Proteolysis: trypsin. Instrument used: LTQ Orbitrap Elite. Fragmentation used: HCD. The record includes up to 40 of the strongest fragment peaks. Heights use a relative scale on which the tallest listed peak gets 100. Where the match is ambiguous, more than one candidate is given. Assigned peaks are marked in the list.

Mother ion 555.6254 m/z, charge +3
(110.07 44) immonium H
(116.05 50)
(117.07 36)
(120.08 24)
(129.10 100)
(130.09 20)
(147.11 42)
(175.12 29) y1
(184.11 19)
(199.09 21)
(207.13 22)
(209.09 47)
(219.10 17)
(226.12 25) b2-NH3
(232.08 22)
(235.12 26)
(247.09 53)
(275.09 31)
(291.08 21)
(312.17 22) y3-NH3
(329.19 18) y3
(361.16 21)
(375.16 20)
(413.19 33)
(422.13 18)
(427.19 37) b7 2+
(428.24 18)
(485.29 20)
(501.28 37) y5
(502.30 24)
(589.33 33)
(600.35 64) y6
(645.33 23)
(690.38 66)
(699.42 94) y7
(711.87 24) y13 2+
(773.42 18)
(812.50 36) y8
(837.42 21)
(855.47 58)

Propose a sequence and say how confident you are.
NKDTC(cam)PHIVVATPGR
Reliability: 0.99

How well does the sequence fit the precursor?
The expected m/z is 555.6228, making the error +4.8 ppm.